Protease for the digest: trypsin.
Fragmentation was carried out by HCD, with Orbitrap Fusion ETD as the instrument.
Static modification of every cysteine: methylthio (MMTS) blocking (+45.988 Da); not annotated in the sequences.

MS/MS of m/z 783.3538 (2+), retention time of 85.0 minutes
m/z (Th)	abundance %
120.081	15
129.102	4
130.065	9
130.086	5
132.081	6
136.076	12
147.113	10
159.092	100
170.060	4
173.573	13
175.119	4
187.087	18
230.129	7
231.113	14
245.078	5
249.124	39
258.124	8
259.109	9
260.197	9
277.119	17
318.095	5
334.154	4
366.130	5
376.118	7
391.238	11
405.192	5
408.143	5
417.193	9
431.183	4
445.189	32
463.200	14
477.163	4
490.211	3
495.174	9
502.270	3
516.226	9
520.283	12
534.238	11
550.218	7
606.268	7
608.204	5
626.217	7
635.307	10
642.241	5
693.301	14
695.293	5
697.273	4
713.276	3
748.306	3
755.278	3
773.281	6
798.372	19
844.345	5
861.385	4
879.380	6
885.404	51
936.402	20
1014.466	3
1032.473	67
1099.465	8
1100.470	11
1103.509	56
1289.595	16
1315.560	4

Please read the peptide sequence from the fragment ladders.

At charge 2+, a precursor m/z of 783.3538 gives a neutral mass of 1564.693 Da.

Starting from water plus a proton (19.018), the y series reads from the C-terminus:
y1 147.113: +128.095 = K
y2 260.197: +113.084 = L/I
y3 391.238: +131.041 = M
y4 520.283: +129.045 = E
y5 635.307: +115.024 = D
y6 798.372: +163.065 = Y
y7 885.404: +87.032 = S
y8 1032.473: +147.069 = F
y9 1103.509: +71.036 = A
y10 1289.595: +186.086 = W
What is left from the last y ion to MH+: 276.11 = a gap consistent with E + F

In the b series, reading runs from the N-terminus and begins at a proton (1.007):
b2 277.119: +276.112 = a gap consistent with E + F
b3 463.200: +186.081 = W
b4 534.238: +71.038 = A

That gives [276.112 Da]WAFSYDEMLK; these steps do not settle the rest. Any L could be I.

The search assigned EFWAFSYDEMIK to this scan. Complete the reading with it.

276.112 = EF (calculated 276.111)
The whole peptide comes to 1564.691 Da, against 1564.693 measured.

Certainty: 0.99
Peak annotations: 120.08 (imm F) | 129.10 (y(1)-H2O) | 130.09 (y(1)-NH3) | 136.08 (imm Y) | 147.11 (y(1)) | 159.09 (imm W) | 230.13 (int. WA-CO) | 245.08 (int. DE) | 249.12 (a(2)) | 258.12 (int. WA) | 259.11 (b(2)-H2O) | 260.20 (y(2)) | 277.12 (b(2)) | 334.15 (int. FW) | 366.13 (int. SYD) | 376.12 (int. DEM) | 391.24 (y(3)) | 405.19 (int. FWA) | 408.14 (int. YDE) | 445.19 (b(3)-H2O) | 463.20 (b(3)) | 495.17 (int. SYDE) | 502.27 (y(4)-H2O) | 516.23 (b(4)-H2O) | 520.28 (y(4)) | 534.24 (b(4)) | 635.31 (y(5)) | 798.37 (y(6)) | 885.40 (y(7)) | 1014.47 (y(8)-H2O) | 1032.47 (y(8)) | 1103.51 (y(9)) | 1289.60 (y(10))